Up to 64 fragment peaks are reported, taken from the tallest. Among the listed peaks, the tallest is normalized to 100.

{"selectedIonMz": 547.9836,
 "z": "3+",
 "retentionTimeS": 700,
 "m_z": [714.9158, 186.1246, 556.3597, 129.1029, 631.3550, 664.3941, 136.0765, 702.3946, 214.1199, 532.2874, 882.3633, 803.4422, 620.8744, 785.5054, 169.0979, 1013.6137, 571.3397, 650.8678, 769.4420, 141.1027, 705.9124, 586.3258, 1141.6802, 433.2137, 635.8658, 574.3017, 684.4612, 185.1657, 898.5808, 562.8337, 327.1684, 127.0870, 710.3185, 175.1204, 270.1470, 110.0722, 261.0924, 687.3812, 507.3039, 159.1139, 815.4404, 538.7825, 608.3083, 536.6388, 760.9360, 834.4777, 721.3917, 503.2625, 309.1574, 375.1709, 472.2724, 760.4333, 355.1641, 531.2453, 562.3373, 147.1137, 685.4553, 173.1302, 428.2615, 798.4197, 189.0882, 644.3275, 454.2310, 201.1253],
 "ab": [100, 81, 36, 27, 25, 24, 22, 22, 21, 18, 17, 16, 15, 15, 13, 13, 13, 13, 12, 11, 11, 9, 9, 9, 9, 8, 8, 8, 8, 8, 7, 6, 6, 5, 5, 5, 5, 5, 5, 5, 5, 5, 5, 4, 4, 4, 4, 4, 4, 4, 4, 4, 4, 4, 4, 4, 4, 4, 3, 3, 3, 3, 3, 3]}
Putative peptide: NVTSVQDLTKPGVRK - high
Calculated mass: 1640.9210 Da; Precursor mass error: +4.9 ppm; Intensity explained: 55%; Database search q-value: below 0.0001; Protein match: Molybdate-binding periplasmic protein (DEACI_0084, A0A8S0WDQ9); Protein's organism: Acididesulfobacillus acetoxydans; Order not fixed by the main ion series: N1-V2, P11-R14
Ions assigned:
mz,ion
129.1029,y1-H2O
147.1137,y1
173.1302,internal-VT-CO
186.1246,a2
189.0882,internal-TS
201.1253,internal-VT
214.1199,b2
507.3039,y9++
556.3597,y5
562.3373,y10-H2O++
562.8337,y10-NH3++
571.3397,y10++
620.8744,y11++
664.3941,y12++
684.4612,y6
705.9124,y13-H2O++
714.9158,y13++
785.5054,y7
898.5808,y8
1013.6137,y9
1141.6802,y10

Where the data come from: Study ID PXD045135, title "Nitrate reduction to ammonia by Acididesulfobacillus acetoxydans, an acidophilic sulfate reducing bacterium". The biological source of the sample is Acididesulfobacillus acetoxydans. Recorded for this sample: strain: DSM 29876; material: cells; medium: anoxic basal medium with glycerol and yeast extract; time: mid-exponential phase; treatment: nitrate as electron acceptor (20 mM nitrate). Digestion: trypsin. Mass spectrometer: Orbitrap Exploris 480. Fragmentation method: HCD.